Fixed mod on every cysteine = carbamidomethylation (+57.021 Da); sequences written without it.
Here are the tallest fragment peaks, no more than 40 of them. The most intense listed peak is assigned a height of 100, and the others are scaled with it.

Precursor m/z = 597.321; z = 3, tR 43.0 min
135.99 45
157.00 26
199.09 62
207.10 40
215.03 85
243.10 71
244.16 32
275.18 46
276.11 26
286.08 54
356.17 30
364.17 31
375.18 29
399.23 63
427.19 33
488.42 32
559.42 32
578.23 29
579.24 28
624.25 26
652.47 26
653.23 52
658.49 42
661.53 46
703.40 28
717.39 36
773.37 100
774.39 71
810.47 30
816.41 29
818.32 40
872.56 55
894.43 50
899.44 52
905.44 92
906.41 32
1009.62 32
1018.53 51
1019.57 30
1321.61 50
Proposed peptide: IEILSSEISDEAIDKK (99%)
Explained intensity: 36% | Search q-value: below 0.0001 | Precursor neutral mass: 1788.941 Da | Residues the ladder does not order: I1-E2, S5-E7, E11-D14
Interpreted peaks: 215.03 a2; 243.10 b2; 275.18 y2; 356.17 b3; 652.47 y12-H2O++; 661.53 y12++; 703.40 y6; 818.32 y7; 905.44 y8; 906.41 y8 isotope; 1018.53 y9; 1019.57 y9 isotope; 1321.61 y12

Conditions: The sample originates from Arabidopsis thaliana. Sample conditions: treatment: CLE45 peptide; material: roots; dose: 20 nM; time: 3 h treatment; extract: anti-GFP immunoprecipitate, gel lane 15-250 kDa. Proteolysis was carried out with trypsin. Which instrument? Orbitrap Fusion. Expect fragment mass errors of up to 0.5 m/z.